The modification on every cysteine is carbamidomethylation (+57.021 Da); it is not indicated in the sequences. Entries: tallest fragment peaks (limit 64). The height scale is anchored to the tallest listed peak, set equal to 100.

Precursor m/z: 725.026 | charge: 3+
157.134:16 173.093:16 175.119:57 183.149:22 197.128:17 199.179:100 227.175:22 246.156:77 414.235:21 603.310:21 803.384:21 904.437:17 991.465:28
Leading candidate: LIATGALYESYSTAEEIDAR
Probability: 0.90
PTMs: none | Theoretical neutral mass: 2172.0586 Da | Intensity explained: 82% | Backbone bonds with an ion: 7 of 19 | Observed mass: 2172.056 Da | Residues the ladder does not order: A3-Y11, A14-E15, E16-D18
Fragment matches:
157.134 16 none
173.093 16 AT internal
175.119 57 y1+
183.149 22 none
197.128 17 none
199.179 100 a2+
227.175 22 b2+
246.156 77 y2+
414.235 21 none
603.310 21 y5+
803.384 21 y7+
904.437 17 y8+
991.465 28 y9+

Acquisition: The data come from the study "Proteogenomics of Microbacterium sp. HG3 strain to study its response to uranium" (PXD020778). Biological source: Microbacterium sp. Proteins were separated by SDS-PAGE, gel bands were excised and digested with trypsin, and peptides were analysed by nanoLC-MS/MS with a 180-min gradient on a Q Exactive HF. Conditions of this sample: strain: HG3. Digestion: trypsin. Spectra from Q Exactive HF.